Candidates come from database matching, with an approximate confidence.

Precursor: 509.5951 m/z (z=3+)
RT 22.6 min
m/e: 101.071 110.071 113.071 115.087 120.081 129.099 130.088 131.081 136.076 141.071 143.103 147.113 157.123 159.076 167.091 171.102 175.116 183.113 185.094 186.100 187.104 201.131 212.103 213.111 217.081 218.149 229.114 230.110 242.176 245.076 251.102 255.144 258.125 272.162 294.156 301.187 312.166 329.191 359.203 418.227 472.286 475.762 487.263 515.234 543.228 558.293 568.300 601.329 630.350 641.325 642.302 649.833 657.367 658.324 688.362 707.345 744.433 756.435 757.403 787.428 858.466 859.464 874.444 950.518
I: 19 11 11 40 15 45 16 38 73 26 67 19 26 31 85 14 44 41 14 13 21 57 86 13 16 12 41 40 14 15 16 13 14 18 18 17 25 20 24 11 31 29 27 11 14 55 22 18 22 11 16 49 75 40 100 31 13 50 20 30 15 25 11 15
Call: LDYGQH[Carbamidomethyl]VVAGTPGR [90%]
Chemical formula: C66H103N21O21
Monoisotopic mass: 1525.7637 Da
Bonds covered: 10 of 13
Organism: Homo sapiens
Measured neutral mass: 1525.763 Da
Identified fragments: Imm-Q at 101.071, Imm-H at 110.071, Imm-Y at 136.076, y1 at 175.116, b2 at 229.114, y3-NH3 at 312.166, y3 at 329.191, y9(2+) at 475.762, y5 at 487.263, int YGQH[Carbamidomethyl] at 543.228, y6 at 558.293, y11(2+) at 568.300, y12-NH3(2+) at 641.325, y12(2+) at 649.833, y7 at 657.367, y13(2+) at 707.345, y8 at 756.435, y9 at 950.518

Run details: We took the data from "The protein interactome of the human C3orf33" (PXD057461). The sample was obtained from Homo sapiens. Sample conditions: strain: U2OS; material: cells; genotype: stable expression of 3xFlag-tagged C3orf33; treatment: anti-Flag affinity purification; medium: DMEM high glucose with 10% FBS; extract: anti-Flag bead eluate (3xFlag peptide competition). The protease here was trypsin. The peptides were measured on Q Exactive.